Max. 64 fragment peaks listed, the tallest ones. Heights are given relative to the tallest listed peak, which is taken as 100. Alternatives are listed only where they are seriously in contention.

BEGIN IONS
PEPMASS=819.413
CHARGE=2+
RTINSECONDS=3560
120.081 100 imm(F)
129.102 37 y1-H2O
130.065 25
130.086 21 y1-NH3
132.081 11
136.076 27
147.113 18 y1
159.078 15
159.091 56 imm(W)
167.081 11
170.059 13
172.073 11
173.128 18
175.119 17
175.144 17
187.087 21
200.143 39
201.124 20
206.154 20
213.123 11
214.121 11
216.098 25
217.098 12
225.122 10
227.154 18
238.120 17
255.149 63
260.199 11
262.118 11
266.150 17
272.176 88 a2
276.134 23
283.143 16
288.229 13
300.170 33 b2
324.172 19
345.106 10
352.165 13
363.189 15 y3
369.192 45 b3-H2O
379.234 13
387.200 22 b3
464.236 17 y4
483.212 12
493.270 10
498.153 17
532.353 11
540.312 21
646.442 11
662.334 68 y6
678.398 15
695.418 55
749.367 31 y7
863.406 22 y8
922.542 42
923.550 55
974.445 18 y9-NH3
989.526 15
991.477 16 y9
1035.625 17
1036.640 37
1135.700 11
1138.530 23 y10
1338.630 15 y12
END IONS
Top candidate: WLSIFQNSPTTSEK - almost certain
Calculated monoisotopic mass: 1636.8097 Da; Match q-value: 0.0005; Neutral mass: 1636.811 Da; Residues the ladder does not order: W1-L2, P9-T10, S12-E13

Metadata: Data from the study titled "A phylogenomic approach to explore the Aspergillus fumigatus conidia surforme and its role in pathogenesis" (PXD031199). The sample: material: conidial surface peptides (trypsin shaving); medium: potato dextrose agar. The peptides come from proteins digested with trypsin. Acquisition was done on Q Exactive HF.